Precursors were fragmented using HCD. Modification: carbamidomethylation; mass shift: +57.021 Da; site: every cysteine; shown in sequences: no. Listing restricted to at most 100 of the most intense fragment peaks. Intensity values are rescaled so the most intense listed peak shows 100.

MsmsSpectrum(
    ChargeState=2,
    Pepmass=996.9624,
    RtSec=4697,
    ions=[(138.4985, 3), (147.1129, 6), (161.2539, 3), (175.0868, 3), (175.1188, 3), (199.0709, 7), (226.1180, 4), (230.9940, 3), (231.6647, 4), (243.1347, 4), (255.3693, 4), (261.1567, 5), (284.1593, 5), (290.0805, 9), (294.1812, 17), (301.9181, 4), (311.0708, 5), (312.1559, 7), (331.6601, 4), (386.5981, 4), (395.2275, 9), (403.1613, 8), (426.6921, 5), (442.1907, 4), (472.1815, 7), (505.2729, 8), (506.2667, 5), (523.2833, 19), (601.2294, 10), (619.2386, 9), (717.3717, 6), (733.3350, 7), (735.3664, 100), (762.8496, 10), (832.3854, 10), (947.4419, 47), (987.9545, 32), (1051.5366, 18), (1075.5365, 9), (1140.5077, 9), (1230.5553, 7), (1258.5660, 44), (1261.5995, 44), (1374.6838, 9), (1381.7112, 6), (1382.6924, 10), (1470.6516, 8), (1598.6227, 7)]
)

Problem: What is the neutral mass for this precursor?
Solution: The calculation (m/z − 1.00728) × 2 returns 1991.910 Da.

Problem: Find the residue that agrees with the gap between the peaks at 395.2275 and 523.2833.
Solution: The two peaks differ by 128.0558; this matches glutamine (Q), residue mass 128.0586.

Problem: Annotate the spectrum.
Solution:
147.1129 y1 +K
294.1812 y2 +F
395.2275 y3 +T
523.2833 y4 +Q
735.3664 y6 +PD
947.4419 y8 +PD
1075.5365 y9 +K
1261.5995 y11 +GE
1374.6838 y12 +I
832.3854 y14(2+) +CE
619.2386 b5
1258.5660 b11
1470.6516 b13 +PD
505.2729 y4-H2O
506.2667 y4-NH3
199.0709 b2-H2O
312.1559 b3-H2O
472.1815 b4-H2O
601.2294 b5-H2O
987.9545 precursor-H2O(2+)
243.1347 internal EI
290.0805 internal CE
403.1613 internal LCE
442.1907 internal PDQT

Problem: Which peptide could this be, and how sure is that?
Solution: ESLCEIGEKPDPDQTFK (high)